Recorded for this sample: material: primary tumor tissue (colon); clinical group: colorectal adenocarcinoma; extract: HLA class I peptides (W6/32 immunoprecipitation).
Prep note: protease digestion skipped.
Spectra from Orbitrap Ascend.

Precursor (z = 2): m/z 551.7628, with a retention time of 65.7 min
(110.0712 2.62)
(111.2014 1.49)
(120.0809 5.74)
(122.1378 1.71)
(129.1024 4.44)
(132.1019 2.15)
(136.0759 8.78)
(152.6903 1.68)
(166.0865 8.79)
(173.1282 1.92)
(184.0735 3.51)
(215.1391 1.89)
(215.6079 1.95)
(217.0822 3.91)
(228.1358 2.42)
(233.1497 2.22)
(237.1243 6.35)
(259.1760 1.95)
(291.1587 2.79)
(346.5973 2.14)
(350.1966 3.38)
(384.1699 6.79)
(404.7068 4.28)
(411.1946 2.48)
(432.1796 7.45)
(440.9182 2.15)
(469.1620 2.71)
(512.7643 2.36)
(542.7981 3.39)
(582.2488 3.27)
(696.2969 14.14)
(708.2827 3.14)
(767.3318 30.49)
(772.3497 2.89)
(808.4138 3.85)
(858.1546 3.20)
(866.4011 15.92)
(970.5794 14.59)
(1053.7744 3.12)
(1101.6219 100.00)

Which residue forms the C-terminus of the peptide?
Phenylalanine (F).

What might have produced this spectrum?
HESDINAVAF
How sure: very high
Lower-ranked matches: none

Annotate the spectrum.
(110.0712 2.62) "imm H"
(111.2014 1.49) "?"
(120.0809 5.74) "imm F"
(122.1378 1.71) "?"
(129.1024 4.44) "?"
(132.1019 2.15) "?"
(136.0759 8.78) "?"
(152.6903 1.68) "?"
(166.0865 8.79) "y1"
(173.1282 1.92) "?"
(184.0735 3.51) "?"
(215.1391 1.89) "?"
(215.6079 1.95) "?"
(217.0822 3.91) "?"
(228.1358 2.42) "?"
(233.1497 2.22) "?"
(237.1243 6.35) "y2"
(259.1760 1.95) "?"
(291.1587 2.79) "?"
(346.5973 2.14) "?"
(350.1966 3.38) "?"
(384.1699 6.79) "b7^2"
(404.7068 4.28) "?"
(411.1946 2.48) "?"
(432.1796 7.45) "?"
(440.9182 2.15) "?"
(469.1620 2.71) "?"
(512.7643 2.36) "?"
(542.7981 3.39) "?"
(582.2488 3.27) "b5"
(696.2969 14.14) "b6"
(708.2827 3.14) "?"
(767.3318 30.49) "b7"
(772.3497 2.89) "?"
(808.4138 3.85) "?"
(858.1546 3.20) "?"
(866.4011 15.92) "b8"
(970.5794 14.59) "?"
(1053.7744 3.12) "?"
(1101.6219 100.00) "?"